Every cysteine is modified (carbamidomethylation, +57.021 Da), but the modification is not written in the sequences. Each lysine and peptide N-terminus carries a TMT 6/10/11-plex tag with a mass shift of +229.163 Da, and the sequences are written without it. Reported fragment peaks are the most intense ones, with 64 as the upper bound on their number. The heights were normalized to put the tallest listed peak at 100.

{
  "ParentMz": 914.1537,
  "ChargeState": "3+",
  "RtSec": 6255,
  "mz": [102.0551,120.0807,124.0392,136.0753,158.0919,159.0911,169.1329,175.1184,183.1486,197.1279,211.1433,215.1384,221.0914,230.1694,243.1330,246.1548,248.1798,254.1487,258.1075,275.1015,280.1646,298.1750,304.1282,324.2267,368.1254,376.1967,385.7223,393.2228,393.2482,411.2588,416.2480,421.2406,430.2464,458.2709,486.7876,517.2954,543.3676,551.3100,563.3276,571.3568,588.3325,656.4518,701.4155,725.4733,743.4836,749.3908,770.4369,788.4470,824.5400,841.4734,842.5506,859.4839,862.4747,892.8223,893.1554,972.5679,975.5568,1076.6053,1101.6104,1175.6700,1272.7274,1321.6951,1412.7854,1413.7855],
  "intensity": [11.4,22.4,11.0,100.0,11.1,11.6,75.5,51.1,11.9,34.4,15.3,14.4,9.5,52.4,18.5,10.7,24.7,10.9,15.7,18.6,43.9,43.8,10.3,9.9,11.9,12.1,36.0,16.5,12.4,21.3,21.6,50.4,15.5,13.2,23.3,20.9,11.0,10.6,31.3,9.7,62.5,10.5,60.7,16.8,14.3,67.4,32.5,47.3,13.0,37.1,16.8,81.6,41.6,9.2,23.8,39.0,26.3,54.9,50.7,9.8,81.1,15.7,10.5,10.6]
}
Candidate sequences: {"WTAISALEYGM[+15.9949]PVTLIGEAVFAR": 0.99}
Modified residues: oxidation on M11
Molecular formula: C124[13C]4H199N28[15N]O35S
Theoretical neutral mass: 2739.4509 Da
Matched intensity: 80%
Neutral mass: 2739.439 Da
Residues the ladder does not order: Y9-G10, G17-E18, A19-V20
Labelled peaks:
  175.1184 y1
  246.1548 y2
  393.2228 y3
  563.3276 y5
  749.3908 y7
  862.4747 y8
  975.5568 y9
  1076.6053 y10
  1175.6700 y11
  1272.7274 y12
  416.2480 b1
  517.2954 b2
  588.3325 b3
  701.4155 b4
  788.4470 b5
  859.4839 b6
  972.5679 b7
  1101.6104 b8
  1321.6951 b10
  158.0919 y1-NH3
  376.1967 y3-NH3
  1412.7854 y14-CH4SO
  770.4369 b5-H2O
  841.4734 b6-H2O
  892.8223 prec-CH4SO+++
  169.1329 int PV-CO
  197.1279 int PV
  215.1384 int TL
  221.0914 int YG
  243.1330 int LE
  258.1075 int GEA
  280.1646 int PVT-H2O
  298.1750 int PVT
  368.1254 int YGM[+15.9949]
  411.2588 int PVTL
  102.0551 E immonium
  120.0807 F immonium
  136.0753 Y immonium
  159.0911 W immonium
  230.1694 intact tag
  893.1554 prec-CH4SO+++ M+1
  1413.7855 y14-CH4SO M+1

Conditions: The material is from Mus musculus. Sample conditions: material: CD4+ T cell blasts; extract: streptavidin affinity purification; mixed: p110δ-AviTag vs control pull-down, unstimulated vs TCR-stimulated. Proteins were subjected to digestion with trypsin. Which instrument and fragmentation? Q Exactive Plus and HCD.